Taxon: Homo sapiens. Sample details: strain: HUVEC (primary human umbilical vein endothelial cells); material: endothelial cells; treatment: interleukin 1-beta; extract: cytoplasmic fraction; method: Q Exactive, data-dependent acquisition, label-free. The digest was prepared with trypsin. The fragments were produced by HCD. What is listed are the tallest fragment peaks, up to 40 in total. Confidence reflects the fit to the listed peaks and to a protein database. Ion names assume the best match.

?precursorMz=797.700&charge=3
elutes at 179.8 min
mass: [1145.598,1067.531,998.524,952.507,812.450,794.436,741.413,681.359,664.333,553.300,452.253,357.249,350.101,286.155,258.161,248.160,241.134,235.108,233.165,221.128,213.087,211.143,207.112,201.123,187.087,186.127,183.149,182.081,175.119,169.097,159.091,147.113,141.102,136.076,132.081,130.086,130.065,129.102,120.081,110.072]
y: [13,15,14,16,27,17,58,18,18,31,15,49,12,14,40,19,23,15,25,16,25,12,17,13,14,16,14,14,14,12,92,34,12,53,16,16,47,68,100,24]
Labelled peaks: y1 +K at 147.113; y2 +T at 248.160; y4 +GF at 452.253; y5 +T at 553.300; y6 +Q at 681.359; y7 +I at 794.436; y9 +SA at 952.507; y10 +D at 1067.531; b2 +WV at 286.155; y1-H2O at 129.102; y1-NH3 at 130.086; y6-NH3 at 664.333; a2 at 258.161; int. SM[Oxidation]D at 350.101; imm. F at 120.081; imm. W at 159.091
Matches:
1) WVSTSVESM[Oxidation]DWDSAIQTGFTK: 90%
Modifications: oxidation on M9; Elemental formula: C105H155N25O37S; Monoisotopic mass: 2390.0736 Da; Cleavages seen: 9 of 20; Protein: Heme-binding protein 2 (HEBP2, Q9Y5Z4); Location: 48-68; Organism: Homo sapiens; Order taken from the database: W1-V2, S3-W11, S13-A14, G18-F19